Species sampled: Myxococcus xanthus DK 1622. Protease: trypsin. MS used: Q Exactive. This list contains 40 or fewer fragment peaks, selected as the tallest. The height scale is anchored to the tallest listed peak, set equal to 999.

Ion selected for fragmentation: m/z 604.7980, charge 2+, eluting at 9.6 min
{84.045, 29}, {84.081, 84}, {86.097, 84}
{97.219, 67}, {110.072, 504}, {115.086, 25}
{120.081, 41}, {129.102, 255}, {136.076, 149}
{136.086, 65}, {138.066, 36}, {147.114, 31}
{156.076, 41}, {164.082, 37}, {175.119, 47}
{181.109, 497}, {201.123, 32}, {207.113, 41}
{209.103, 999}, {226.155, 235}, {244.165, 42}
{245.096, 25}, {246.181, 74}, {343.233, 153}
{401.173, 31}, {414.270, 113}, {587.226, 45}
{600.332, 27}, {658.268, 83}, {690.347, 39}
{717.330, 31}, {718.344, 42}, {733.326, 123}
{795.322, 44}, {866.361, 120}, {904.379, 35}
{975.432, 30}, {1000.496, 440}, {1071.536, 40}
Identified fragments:
246.181 y2
343.233 y3
414.270 y4
600.332 y6
1000.496 y10
1071.536 y11
209.103 b2
795.322 b8
866.361 b9
181.109 a2
226.155 internal-PK
587.226 internal-PTSDAD
84.081 imm(K-17)
110.072 imm(H)
Peptide candidates:
1) HAPTSDADAPKV (0.99)
Modified residues: none
Elemental formula: C51H81N15O19
Monoisotopic mass: 1207.5833 Da
Precursor mass error: -1.5 ppm
Cleavages seen: 6 of 11
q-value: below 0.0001
Taxon: Myxococcus xanthus
Observed mass: 1207.581 Da
Residues the ladder does not order: P3-D6, A7-D8, K11-V12